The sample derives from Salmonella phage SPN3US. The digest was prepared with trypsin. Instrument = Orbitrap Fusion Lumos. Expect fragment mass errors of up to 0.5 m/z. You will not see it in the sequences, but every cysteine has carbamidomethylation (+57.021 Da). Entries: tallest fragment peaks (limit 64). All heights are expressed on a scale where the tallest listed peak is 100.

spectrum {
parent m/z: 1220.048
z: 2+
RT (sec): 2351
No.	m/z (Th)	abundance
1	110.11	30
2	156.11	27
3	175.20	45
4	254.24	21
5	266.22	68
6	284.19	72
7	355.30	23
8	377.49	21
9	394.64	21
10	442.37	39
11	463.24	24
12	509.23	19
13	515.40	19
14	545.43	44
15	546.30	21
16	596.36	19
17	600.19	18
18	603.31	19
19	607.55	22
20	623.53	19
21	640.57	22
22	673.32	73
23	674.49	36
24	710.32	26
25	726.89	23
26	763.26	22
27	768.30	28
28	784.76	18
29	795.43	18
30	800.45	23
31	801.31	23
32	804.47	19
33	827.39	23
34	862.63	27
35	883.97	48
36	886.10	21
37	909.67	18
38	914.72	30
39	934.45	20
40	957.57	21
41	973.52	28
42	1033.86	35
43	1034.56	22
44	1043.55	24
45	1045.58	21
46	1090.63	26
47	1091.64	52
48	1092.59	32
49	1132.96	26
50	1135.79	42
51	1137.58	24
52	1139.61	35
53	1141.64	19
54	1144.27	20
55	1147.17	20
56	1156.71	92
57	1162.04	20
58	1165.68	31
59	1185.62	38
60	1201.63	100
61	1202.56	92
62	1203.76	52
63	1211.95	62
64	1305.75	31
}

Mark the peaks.
imm H (110.11); b2 (254.24); y2-H2O (266.22); y2 (284.19); y3 (355.30); y4 (442.37); b4-NH3 (463.24); b5-NH3 (623.53); b5 (640.57); y6 (673.32); y6 13C (674.49); b6 (768.30); b15²⁺ (883.97); b9 (1090.63); y10 (1135.79); b20²⁺ (1147.17); precursor-NH3²⁺ (1211.95)

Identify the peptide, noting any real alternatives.
RPILCQQGHVDCCAACASAHK
Posterior probability: 99%
Close rivals: none